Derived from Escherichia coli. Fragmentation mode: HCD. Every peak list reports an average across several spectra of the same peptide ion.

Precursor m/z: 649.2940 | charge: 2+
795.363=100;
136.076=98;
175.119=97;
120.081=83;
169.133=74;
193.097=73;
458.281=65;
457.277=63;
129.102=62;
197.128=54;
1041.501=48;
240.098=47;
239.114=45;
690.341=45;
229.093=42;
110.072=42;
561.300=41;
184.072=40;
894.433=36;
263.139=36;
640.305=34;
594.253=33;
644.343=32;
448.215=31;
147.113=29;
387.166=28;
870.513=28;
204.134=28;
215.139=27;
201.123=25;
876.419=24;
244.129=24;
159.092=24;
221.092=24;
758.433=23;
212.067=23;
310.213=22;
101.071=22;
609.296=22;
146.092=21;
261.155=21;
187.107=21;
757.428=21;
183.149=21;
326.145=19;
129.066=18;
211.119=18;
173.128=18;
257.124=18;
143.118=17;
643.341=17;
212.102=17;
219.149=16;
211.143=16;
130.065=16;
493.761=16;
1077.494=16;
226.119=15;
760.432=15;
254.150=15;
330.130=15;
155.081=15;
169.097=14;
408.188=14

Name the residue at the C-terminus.
R, arginine.

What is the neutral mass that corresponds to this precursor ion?
1296.573 Da [(m/z − 1.00728) × 2].

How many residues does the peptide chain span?
11 residues.

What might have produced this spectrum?
- GYSNWELSADR (0.99)

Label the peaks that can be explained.
immonium Y 136.076 | immonium W 159.092 | y1 175.119 | a2 193.097 | b2 221.092 | y4 448.215 | y5 561.300 | y6 690.341 | y7 876.419 | y9 1077.494

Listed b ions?
b2.

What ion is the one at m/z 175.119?
The peak at m/z 175.119 is the ion y1, which here means the last residue (R), charge 1+.